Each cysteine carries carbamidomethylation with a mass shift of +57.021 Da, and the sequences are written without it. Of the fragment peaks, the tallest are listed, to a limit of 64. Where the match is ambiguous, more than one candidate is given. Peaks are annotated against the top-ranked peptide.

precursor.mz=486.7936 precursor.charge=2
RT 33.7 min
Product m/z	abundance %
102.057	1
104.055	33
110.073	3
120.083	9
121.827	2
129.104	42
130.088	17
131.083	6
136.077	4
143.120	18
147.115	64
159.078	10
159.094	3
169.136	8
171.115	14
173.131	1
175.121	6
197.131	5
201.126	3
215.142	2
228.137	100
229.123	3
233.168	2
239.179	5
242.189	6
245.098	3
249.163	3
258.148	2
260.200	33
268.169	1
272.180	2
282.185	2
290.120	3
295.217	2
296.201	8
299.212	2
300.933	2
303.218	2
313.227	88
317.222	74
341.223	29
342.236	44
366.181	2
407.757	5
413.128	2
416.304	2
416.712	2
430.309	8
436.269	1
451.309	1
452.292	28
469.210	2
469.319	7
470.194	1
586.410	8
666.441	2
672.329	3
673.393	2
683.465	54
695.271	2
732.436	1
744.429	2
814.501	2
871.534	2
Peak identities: 175.12 = y1 +R, 303.22 = y2 +K, 416.30 = y3 +L, 586.41 = y5 +VA, 683.47 = y6 +P, 342.24 = y6 2+, 814.50 = y7 +M, 407.76 = y7 2+, 871.53 = y8 +G, 436.27 = y8 2+, 159.08 = b2 +TG, 290.12 = b3 +M, 666.44 = y6-NH3, 131.08 = a2, 268.17 = int PVA, 313.23 = int ALK, 104.06 = imm. M
Ranking:
#1 TGMPVALKR (secure, 99%)
Mods: none; Elemental formula: C42H77N13O11S; Calculated monoisotopic mass: 971.5586 Da; Backbone bonds with an ion: 7 of 8; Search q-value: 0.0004; Protein: 3-deoxy-7-phosphoheptulonate synthase (aroF, A0AAW9JVY2); Position in protein: 200-208; Observed mass: 971.573 Da

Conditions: Sample details: material: bacterial cells; medium: meat simulation medium; time: exponential growth phase. The proteins underwent trypsin digestion. The instrument was Q Exactive HF-X, and the fragmentation method was HCD.